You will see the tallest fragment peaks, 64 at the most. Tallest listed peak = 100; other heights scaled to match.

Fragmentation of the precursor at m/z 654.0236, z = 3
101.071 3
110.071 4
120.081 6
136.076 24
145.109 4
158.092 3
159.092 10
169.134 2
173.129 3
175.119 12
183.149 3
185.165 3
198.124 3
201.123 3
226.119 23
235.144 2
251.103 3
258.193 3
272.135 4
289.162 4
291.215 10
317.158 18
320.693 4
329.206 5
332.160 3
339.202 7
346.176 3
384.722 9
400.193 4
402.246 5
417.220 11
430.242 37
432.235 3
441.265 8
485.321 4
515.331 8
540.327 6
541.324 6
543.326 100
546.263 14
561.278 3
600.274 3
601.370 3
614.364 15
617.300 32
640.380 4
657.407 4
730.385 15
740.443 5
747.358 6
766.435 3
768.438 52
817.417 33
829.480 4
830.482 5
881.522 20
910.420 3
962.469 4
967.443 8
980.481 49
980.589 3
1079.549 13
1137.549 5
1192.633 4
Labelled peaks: 175.12 y1+ +R, 289.16 y2+ +N, 417.22 y3+ +Q, 546.26 y4+ +E, 617.30 y5+ +A, 730.39 y6+ +L, 817.42 y7+ +S, 980.48 y8+ +Y, 1079.55 y9+ +V, 1192.63 y10+ +L, 317.16 b2+ +[iTRAQ4plex]-GD, 430.24 b3+ +I, 543.33 b4+ +L, 640.38 b5+ +P, 768.44 b6+ +Q, 881.52 b7+ +L, 980.59 b8+ +V, 158.09 y1-NH3+, 272.14 y2-NH3+, 400.19 y3-NH3+, 600.27 y5-NH3+, 962.47 y8-H2O+, 402.25 a3+, 515.33 a4+, 740.44 a6+, 173.13 int. SL-CO, 198.12 int. PQ-CO, 201.12 int. SL, 226.12 int. PQ, 251.10 int. YS, 339.20 int. LPQ, 101.07 Q immonium, 136.08 Y immonium, 145.11 intact tag
Best hit: [iTRAQ4plex]-GDILPQLVYSLAEQNR (99%)
Error: -2.9 ppm | Matched intensity: 78% | Bonds covered: 14 of 15 | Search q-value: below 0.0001 | Taxon: Mus musculus | Observed mass: 1959.049 Da | Order taken from the database: G1-D2

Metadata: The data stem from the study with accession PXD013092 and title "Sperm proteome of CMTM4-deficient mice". The sample was taken from Mus musculus. Conditions of this sample: material: sperm; itraq mix: Cmtm4 knockout and wild type. Proteolysis: trypsin. Mass spectrometer: Q Exactive.